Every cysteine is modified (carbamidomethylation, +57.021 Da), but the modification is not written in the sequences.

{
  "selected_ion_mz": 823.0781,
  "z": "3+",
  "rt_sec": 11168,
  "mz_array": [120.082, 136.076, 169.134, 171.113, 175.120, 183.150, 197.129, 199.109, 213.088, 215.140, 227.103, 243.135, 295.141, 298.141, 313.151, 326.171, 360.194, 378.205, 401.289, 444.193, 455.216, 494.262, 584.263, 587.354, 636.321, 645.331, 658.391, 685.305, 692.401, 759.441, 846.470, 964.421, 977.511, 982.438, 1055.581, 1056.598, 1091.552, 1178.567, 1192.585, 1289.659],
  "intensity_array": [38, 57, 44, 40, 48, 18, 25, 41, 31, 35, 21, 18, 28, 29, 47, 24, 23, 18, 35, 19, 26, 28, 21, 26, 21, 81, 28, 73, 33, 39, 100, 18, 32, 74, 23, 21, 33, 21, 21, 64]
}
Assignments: 169.134 = int PV-CO | 171.113 = int TP-CO | 175.120 = y1 | 197.129 = int PV | 199.109 = int TP | 213.088 = b2 | 215.140 = int LE-CO | 227.103 = int PE | 243.135 = int LE | 295.141 = int PTN-H2O | 298.141 = int PEA | 313.151 = int PTN | 326.171 = b3 | 401.289 = y3 | 444.193 = int PTNM | 455.216 = b4 | 494.262 = int PEAPV | 584.263 = b5 | 587.354 = y5 | 636.321 = y12-H2O^2 | 645.331 = y12^2 | 658.391 = y6 | 685.305 = b6 | 759.441 = y7 | 846.470 = y8 | 964.421 = b9-H2O | 977.511 = y9 | 982.438 = b9 | 1091.552 = y10 | 1178.567 = b11 | 1289.659 = y12
Peptide call: DPLEETPEAPVPTNMSTAADLLR (confident, 99%)
Mods: none; Precursor mass error: +7.1 ppm; Intensity explained: 82%; Source protein: Tensin-2 (TNS2, Q63HR2); Species: Homo sapiens

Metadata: In terms of species, the sample is from Homo sapiens. Experimental condition: method: Q Exactive, LC-MS/MS. The protease used was trypsin. The spectra were recorded with HCD fragmentation.